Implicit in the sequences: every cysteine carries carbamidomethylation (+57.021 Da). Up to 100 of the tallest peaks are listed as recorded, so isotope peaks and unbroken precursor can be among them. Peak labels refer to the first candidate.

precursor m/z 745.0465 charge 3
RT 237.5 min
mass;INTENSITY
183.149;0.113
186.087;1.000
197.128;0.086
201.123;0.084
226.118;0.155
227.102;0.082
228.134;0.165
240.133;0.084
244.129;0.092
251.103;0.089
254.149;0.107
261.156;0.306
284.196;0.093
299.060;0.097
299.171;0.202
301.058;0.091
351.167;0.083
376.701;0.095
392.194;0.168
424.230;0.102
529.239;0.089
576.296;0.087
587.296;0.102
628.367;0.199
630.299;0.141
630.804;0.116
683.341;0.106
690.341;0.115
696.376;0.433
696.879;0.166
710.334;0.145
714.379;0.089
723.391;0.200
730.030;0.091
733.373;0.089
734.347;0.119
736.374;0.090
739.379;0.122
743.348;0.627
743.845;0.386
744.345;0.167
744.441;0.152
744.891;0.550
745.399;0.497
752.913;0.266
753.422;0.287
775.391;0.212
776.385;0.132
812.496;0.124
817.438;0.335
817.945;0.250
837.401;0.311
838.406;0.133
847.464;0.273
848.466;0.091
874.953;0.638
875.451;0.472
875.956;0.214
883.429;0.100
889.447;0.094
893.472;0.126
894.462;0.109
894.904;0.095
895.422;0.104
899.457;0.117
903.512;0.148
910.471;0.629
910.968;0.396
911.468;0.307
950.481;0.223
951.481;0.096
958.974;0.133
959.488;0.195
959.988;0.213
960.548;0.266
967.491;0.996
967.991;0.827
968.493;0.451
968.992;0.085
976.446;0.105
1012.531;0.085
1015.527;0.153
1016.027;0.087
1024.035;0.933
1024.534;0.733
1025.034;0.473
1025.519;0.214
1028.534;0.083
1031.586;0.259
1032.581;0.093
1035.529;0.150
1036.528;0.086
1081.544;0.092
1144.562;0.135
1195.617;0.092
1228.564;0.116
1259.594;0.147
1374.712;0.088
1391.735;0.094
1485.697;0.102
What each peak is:
ion	m/z
y_2 +NK	261.156
y_3 +M	392.194
y_6 +SFL	739.379
y_9 +PAQ	1035.529
y_12 +SLR	1391.735
y_12^2+	696.376
y_13^2+ +I	752.913
y_14^2+ +E	817.438
y_15^2+ +D	874.953
y_16^2+ +A	910.471
y_17^2+ +N	967.491
y_18^2+ +L	1024.035
b_2 +GQ	186.087
b_3 +L	299.171
y_2-NH3	244.129
y_12-NH3	1374.712
y_17-NH3^2+	958.974
y_18-NH3^2+	1015.527
int IS	201.123
int LN	228.134
y_12^2+ isotope	696.879
y_13^2+ isotope	753.422
y_14^2+ isotope	817.945
y_15^2+ isotope	875.451
y_15^2+ 2nd isotope	875.956
y_16^2+ isotope	910.968
y_16^2+ 2nd isotope	911.468
y_17^2+ isotope	967.991
y_17^2+ 2nd isotope	968.493
y_17^2+ 3rd isotope	968.992
y_18-NH3^2+ isotope	1016.027
y_18^2+ isotope	1024.534
y_18^2+ 2nd isotope	1025.034
y_9 isotope	1036.528
Candidate peptides:
1. GQLNADEISLRPAQSFLMNK as its M+1 isotope | 90%
Elemental formula: C96H158N28O31S; Monoisotopic mass: 2231.1369 Da; Matched intensity: 54%; Backbone bonds with an ion: 11 of 19; Protein: Eukaryotic translation initiation factor 4 gamma 2 (EIF4G2, P78344); Residues: 465-484; Species: Homo sapiens; Measured neutral mass: 2232.118 Da (M+1 peak); Order not shown by the fragments: G1-Q2, S9-R11, P12-Q14, S15-L17, N19-K20

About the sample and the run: The biological material was derived from Homo sapiens. Sample conditions: material: cell lysate tryptic digest; method: 1D RP UHPLC-MS/MS, 480 min gradient. The proteins were cleaved with trypsin. The experiment used HCD for fragmentation.